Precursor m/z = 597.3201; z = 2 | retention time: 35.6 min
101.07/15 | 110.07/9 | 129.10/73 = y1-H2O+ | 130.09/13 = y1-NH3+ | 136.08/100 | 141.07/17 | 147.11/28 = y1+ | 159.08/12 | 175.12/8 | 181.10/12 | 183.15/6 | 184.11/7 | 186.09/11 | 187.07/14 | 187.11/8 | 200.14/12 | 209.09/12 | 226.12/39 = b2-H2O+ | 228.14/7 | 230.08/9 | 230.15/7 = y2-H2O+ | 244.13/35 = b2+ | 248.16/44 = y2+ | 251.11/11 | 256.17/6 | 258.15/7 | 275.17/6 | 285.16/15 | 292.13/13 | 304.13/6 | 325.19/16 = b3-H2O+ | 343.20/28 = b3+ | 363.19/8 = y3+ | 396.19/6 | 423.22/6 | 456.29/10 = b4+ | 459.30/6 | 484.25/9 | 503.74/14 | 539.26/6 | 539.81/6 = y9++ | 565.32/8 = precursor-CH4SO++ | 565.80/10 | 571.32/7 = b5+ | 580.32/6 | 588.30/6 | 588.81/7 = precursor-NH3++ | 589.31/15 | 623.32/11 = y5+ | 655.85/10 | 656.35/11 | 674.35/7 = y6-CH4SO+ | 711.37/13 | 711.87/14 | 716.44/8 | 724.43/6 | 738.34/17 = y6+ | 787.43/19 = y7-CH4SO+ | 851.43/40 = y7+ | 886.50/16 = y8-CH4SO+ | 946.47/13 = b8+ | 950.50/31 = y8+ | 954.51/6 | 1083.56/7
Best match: DKVLDM[+15.9949]IDTK
Match confidence: 90%
Elemental formula: C50H88N12O19S
Theoretical neutral mass: 1192.6009 Da
Error: +20.7 ppm
Source protein: Deoxynucleoside kinase (KII88_08805, A0AB35G183)
Observed mass: 1192.626 Da

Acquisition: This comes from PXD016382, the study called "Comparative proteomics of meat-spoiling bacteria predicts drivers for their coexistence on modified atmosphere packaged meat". Sample details: material: bacterial cells; medium: meat simulation medium; time: exponential growth phase. The proteins had been digested by trypsin. The mass spectrometer used was Q Exactive HF-X, with HCD as the fragmentation method.